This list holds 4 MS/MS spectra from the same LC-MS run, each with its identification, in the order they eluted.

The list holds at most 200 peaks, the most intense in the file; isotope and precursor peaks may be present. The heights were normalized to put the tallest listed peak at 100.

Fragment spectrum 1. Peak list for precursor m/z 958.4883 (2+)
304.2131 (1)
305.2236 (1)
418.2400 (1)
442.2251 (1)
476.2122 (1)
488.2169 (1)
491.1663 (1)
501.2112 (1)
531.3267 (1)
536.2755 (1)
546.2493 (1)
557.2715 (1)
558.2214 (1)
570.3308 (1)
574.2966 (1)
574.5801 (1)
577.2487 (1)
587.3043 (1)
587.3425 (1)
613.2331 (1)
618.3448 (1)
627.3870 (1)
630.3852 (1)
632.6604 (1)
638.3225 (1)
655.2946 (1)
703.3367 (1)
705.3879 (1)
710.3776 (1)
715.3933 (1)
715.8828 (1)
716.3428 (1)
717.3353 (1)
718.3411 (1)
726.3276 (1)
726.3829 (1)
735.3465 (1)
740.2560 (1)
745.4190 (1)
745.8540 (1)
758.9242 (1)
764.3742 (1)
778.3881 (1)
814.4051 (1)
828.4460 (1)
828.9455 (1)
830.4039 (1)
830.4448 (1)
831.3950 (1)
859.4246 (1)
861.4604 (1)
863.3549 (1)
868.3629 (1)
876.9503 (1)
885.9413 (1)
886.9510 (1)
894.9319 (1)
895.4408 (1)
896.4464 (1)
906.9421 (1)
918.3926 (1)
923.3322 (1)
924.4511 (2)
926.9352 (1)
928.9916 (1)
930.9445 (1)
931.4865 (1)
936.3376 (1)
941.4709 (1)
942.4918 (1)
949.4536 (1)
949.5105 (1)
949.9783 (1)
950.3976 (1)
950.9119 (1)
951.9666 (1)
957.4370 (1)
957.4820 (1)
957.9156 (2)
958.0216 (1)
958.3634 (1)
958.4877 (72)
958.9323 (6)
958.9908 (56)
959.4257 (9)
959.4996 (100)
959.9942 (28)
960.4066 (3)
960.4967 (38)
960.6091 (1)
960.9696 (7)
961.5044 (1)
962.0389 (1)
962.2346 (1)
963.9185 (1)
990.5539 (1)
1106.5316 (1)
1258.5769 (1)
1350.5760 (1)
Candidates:
* MEINSKPEELDVLDRK 90%
Formula: C81H138N22O29S; Bond coverage: 7 of 15
Fragment ions: 418.24 = y3+ +DRK; 531.33 = y4+ +L; 630.39 = y5+ +V; 745.42 = y6+ +D; 828.45 = y14++; 488.22 = b4+; 703.34 = b6+ +SK; 558.22 = b5-NH3+; 949.98 = p-NH3++; 958.49 = p++; 828.95 = y14++ isotope; 958.99 = p++ isotope; 959.50 = p++ 2nd isotope; 959.99 = p++ 3rd isotope

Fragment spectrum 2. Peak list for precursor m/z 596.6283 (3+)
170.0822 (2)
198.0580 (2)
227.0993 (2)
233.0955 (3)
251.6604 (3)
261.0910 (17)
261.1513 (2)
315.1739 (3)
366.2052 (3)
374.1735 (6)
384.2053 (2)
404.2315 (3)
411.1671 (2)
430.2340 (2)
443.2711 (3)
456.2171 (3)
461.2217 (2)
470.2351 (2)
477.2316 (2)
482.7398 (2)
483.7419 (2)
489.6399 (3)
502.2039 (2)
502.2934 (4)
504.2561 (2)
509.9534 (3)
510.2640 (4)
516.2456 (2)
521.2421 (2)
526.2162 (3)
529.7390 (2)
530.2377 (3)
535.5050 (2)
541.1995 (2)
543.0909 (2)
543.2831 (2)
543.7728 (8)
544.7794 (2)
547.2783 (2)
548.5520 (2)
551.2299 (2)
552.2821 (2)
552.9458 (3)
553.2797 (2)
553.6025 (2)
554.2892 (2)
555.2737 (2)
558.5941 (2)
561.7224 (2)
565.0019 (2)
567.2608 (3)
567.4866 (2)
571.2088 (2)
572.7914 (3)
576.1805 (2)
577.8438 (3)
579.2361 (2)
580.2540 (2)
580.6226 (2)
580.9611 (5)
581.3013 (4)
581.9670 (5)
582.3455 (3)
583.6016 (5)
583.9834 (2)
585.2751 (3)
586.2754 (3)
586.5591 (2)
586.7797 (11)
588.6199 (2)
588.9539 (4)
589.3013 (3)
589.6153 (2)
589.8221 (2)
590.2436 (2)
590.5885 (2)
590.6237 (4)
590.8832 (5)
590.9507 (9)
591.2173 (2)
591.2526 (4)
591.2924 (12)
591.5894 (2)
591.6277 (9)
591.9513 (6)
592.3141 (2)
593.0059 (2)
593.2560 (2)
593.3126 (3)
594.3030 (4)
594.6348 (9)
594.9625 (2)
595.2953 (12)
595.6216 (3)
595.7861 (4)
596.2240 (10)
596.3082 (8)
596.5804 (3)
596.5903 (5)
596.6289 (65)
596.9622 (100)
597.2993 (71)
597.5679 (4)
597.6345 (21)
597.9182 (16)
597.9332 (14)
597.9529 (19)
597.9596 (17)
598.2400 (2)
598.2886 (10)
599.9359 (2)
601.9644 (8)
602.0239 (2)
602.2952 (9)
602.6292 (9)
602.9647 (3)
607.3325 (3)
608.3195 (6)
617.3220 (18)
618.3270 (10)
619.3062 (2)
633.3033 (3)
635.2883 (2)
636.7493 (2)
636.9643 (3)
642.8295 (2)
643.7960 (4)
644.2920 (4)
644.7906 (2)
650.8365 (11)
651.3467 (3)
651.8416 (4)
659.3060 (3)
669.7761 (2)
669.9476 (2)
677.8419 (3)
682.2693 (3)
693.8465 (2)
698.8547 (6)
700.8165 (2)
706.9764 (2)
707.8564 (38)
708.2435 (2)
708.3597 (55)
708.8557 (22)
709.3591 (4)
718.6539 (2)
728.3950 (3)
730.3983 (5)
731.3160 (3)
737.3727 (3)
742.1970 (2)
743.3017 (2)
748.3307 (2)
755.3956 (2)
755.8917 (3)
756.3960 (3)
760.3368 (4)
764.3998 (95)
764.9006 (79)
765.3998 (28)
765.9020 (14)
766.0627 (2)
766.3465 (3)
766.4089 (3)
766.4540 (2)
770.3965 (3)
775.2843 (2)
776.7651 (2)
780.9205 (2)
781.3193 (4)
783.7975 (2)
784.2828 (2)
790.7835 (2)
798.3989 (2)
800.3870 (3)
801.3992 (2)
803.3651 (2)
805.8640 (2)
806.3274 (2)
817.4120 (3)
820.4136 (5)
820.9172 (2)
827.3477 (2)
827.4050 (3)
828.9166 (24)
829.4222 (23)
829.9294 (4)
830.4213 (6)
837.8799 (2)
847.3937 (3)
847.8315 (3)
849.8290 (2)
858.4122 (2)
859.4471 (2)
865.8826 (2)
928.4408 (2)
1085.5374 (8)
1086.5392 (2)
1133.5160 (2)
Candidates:
* MEINSKPEELDVLDR 99%
Formula: C75H126N20O28S; Bond coverage: 11 of 14
Fragment ions: 502.29 = y4+; 617.32 = y5+ +D; 730.40 = y6+ +L; 859.45 = y7+ +E; 430.23 = y7++; 1085.54 = y9+ +PE; 543.28 = y9++; 607.33 = y10++ +K; 650.84 = y11++ +S; 707.86 = y12++ +N; 764.40 = y13++ +I; 828.92 = y14++ +E; 552.95 = y14+++; 261.09 = b2+ +ME; 374.17 = b3+ +I; 800.39 = b7+; 529.74 = b9++ +EE; 643.80 = b11++ +LD; 698.85 = y12-H2O++; 755.40 = y13-H2O++; 755.89 = y13-NH3++; 820.41 = y14-NH3++; 456.22 = b8-H2O++; 635.29 = b11-NH3++; 233.10 = a2+; 590.62 = p-H2O+++; 590.95 = p-NH3+++; 596.63 = p+++; 227.10 = internal PE; 553.28 = y14+++ isotope; 596.96 = p+++ isotope; 597.30 = p+++ 2nd isotope; 597.63 = p+++ 3rd isotope; 618.33 = y5+ isotope; 644.29 = b11++ isotope; 644.79 = b11++ 2nd isotope; 708.36 = y12++ isotope; 708.86 = y12++ 2nd isotope; 709.36 = y12++ 3rd isotope; 756.40 = y13-NH3++ isotope; 764.90 = y13++ isotope; 765.40 = y13++ 2nd isotope; 765.90 = y13++ 3rd isotope; 820.92 = y14-NH3++ isotope; 829.42 = y14++ isotope; 829.93 = y14++ 2nd isotope; 1086.54 = y9+ isotope

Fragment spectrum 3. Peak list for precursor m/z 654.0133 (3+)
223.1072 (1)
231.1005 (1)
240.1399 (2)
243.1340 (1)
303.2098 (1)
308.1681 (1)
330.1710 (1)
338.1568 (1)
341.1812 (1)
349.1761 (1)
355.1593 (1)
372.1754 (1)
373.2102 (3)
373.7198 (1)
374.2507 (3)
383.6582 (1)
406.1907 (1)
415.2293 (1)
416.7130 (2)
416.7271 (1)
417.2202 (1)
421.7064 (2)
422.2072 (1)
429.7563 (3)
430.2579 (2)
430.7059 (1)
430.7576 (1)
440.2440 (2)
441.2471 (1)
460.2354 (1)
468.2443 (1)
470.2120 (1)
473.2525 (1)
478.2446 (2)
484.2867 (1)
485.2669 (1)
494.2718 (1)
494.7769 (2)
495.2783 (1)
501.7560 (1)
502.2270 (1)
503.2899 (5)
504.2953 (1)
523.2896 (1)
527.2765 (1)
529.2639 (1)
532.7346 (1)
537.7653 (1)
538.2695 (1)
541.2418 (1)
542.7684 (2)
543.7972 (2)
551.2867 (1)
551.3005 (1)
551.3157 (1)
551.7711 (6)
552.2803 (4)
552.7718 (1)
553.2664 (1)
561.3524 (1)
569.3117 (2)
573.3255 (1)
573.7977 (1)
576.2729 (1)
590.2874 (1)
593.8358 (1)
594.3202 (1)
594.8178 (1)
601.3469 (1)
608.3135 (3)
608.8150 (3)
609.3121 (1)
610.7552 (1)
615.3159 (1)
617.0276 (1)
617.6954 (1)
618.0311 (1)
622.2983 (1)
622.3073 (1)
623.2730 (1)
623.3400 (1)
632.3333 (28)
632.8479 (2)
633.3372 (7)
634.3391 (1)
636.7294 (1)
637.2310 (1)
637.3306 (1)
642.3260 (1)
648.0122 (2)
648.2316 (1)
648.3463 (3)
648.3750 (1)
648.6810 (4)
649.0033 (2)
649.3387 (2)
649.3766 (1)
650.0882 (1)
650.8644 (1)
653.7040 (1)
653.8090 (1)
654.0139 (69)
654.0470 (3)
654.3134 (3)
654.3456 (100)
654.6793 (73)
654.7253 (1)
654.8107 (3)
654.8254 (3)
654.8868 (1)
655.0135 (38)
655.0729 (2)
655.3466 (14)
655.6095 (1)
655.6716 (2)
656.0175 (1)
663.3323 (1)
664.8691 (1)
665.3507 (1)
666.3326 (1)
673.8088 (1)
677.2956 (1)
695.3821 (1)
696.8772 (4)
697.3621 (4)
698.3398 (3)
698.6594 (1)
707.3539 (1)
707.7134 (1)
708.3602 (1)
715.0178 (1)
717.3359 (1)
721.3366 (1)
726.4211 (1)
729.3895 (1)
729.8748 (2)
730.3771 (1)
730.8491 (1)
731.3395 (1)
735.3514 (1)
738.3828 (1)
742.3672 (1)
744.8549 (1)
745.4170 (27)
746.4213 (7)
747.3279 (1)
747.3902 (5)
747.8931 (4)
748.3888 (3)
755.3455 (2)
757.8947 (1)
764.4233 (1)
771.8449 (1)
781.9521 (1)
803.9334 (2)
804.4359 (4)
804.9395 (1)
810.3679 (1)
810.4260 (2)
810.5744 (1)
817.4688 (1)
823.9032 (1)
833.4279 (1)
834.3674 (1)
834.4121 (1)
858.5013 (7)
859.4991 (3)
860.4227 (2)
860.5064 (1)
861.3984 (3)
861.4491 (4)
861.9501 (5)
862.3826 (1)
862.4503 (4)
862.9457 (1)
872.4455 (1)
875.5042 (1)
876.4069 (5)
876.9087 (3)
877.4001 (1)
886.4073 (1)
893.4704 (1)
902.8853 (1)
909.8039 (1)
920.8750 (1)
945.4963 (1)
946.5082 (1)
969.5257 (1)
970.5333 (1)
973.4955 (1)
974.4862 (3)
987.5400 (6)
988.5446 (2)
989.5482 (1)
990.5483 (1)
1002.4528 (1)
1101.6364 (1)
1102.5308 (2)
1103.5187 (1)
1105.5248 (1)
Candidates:
* EIEAHFDFILLEGLTGR 85%
* something unlisted 15%
Formula: C90H138N22O27; Bond coverage: 8 of 16
Fragment ions: 503.29 = y5+; 632.33 = y6+ +E; 745.42 = y7+ +L; 373.21 = y7++; 858.50 = y8+ +L; 429.76 = y8++; 243.13 = b2+ +EI; 372.18 = b3+ +E; 1102.53 = b9+; 551.77 = b9++; 608.31 = b10++ +L; 757.89 = b13++ +LEG; 893.47 = b16++ +LTG; 615.32 = y6-NH3+; 1101.64 = y10-NH3+; 551.32 = y10-NH3++; 542.77 = b9-H2O++; 648.01 = p-H2O+++; 648.35 = p-NH3+++; 654.01 = p+++; 430.26 = y8++ isotope; 430.76 = y8++ 2nd isotope; 504.30 = y5+ isotope; 608.82 = b10++ isotope; 609.31 = b10++ 2nd isotope; 633.34 = y6+ isotope; 634.34 = y6+ 2nd isotope; 648.68 = p-NH3+++ isotope; 654.35 = p+++ isotope; 654.68 = p+++ 2nd isotope; 746.42 = y7+ isotope; 859.50 = y8+ isotope; 860.51 = y8+ 2nd isotope

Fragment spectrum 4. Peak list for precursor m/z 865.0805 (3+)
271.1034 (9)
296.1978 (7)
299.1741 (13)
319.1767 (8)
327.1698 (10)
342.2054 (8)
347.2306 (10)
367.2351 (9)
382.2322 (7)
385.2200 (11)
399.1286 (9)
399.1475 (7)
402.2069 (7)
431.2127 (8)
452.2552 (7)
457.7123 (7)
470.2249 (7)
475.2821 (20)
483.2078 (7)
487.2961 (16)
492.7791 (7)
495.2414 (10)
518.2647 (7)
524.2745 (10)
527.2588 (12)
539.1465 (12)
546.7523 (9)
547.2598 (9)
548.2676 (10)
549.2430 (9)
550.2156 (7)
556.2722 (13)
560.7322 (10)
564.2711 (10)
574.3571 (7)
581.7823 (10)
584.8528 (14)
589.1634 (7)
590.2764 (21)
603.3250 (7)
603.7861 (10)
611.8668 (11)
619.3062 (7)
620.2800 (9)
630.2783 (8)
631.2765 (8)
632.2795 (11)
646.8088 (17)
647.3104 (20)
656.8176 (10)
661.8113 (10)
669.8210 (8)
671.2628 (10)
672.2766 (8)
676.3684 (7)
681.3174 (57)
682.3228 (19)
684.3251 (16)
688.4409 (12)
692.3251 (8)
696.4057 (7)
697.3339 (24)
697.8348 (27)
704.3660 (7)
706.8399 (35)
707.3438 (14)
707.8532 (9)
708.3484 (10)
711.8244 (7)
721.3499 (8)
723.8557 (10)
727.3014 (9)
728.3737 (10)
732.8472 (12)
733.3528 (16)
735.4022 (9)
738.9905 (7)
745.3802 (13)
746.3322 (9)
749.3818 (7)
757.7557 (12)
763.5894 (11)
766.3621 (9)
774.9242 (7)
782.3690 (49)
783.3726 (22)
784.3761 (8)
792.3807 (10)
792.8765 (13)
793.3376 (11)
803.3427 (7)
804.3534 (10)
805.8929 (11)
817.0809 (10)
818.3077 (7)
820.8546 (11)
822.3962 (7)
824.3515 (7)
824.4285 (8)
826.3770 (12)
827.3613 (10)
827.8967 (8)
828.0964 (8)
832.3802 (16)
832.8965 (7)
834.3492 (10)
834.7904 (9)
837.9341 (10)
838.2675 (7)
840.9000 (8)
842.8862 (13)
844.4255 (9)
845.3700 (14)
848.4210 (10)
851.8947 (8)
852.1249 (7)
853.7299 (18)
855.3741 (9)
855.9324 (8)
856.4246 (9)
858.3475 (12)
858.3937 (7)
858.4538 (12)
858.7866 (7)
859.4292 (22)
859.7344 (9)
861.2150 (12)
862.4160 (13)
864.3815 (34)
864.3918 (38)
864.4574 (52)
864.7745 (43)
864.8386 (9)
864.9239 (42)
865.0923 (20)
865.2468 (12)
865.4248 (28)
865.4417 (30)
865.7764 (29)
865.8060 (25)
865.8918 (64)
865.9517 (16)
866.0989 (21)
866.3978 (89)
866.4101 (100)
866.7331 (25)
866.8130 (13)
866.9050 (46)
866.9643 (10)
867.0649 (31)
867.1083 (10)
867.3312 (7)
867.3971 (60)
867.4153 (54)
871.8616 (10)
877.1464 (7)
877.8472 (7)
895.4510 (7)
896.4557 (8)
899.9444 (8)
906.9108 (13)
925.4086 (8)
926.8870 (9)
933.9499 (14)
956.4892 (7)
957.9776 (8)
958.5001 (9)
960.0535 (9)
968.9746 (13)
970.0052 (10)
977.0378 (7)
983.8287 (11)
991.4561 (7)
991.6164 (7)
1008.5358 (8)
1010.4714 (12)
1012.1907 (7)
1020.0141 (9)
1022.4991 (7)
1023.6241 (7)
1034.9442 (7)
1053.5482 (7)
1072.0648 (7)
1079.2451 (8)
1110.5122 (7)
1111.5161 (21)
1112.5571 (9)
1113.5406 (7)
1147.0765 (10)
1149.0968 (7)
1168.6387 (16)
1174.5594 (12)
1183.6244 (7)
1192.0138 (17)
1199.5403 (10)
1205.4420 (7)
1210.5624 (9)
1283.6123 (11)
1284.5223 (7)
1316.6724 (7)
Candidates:
* LTGGSFTVDMTSLTATDLTGEYQGK 90%
Formula: C111H177N27O42S; Bond coverage: 9 of 24
Fragment ions: 681.32 = y6+; 782.37 = y7+ +T; 895.45 = y8+ +L; 1010.47 = y9+ +D; 1111.52 = y10+ +T; 556.27 = y10++; 1283.61 = y12+ +TA; 792.88 = y15++ +TSL; 858.39 = y16++ +M; 1110.51 = b11+; 547.26 = y10-H2O++; 733.35 = y14-H2O++; 906.91 = y17-H2O++; 745.38 = b8-H2O+; 991.46 = b10-H2O+; 682.32 = y6+ isotope; 783.37 = y7+ isotope; 784.38 = y7+ 2nd isotope

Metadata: Material from Flavobacterium sp. F52 was analysed. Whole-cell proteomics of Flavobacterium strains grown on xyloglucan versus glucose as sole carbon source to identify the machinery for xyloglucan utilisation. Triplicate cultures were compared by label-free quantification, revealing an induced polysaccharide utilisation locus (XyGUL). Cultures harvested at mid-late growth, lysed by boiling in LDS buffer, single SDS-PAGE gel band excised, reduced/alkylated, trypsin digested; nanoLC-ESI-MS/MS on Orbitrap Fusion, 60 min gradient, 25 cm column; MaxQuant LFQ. Recorded for this sample: material: whole cells; medium: minimal A medium with glucose. Digestion protease: trypsin. The data come from Orbitrap Fusion.